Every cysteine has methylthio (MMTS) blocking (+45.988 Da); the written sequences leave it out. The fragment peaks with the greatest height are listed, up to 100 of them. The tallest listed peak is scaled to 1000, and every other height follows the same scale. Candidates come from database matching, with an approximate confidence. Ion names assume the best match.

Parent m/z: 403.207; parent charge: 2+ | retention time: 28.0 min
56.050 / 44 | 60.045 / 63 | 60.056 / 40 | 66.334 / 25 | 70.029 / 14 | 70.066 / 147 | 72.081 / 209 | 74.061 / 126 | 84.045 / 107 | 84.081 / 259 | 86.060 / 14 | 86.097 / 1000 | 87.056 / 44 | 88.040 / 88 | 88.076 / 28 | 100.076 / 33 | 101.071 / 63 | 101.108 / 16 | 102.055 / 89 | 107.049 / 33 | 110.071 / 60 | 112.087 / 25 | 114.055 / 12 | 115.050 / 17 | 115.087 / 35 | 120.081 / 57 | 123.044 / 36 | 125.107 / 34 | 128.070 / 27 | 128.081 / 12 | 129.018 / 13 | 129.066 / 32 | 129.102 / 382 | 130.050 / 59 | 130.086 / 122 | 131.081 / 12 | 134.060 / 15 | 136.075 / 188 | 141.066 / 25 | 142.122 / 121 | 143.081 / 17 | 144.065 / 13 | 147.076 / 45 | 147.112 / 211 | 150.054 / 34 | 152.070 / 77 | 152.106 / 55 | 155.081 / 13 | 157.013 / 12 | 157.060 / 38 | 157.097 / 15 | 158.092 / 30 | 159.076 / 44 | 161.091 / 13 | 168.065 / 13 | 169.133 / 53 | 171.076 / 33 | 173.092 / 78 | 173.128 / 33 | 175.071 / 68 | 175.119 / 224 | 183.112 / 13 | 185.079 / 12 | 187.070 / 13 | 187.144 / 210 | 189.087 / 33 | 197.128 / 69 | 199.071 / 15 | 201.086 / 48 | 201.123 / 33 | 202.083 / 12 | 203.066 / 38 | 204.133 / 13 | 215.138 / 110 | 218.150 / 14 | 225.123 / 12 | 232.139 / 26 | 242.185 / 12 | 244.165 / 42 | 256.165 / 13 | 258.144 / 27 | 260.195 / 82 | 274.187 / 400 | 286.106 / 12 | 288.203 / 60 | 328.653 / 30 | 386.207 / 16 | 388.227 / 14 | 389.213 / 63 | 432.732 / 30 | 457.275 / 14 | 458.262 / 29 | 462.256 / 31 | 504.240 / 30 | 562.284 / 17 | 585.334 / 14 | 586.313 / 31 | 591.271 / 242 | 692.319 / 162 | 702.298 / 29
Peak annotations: [(60.045, "imm(S)"), (72.081, "imm(V)"), (74.061, "imm(T)"), (86.097, "imm(L/I)"), (88.040, "imm(D)"), (112.087, "imm(R-17)"), (158.092, "y(1)-17"), (175.119, "y(1)"), (187.144, "a(2)"), (197.128, "b(2)-18"), (215.138, "b(2)"), (274.187, "y(2)"), (389.213, "y(3)"), (504.240, "y(4)"), (591.271, "y(5)"), (692.319, "y(6)")]
Matches:
1. LTSDDVR | almost certain, 99%
PTMs: none; Theoretical neutral mass: 804.3977 Da; Share of listed intensity explained: 44%; Bond coverage: 6 of 6; Protein match: Pyruvate carboxylase 1 (PYC1, P11154); Location: 916-922; Residues the ladder does not order: none

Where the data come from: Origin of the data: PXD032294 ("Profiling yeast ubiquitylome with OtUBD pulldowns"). Source organism: Saccharomyces cerevisiae. The peptides result from digestion with trypsin. Measurements were performed with Q Exactive as the instrument.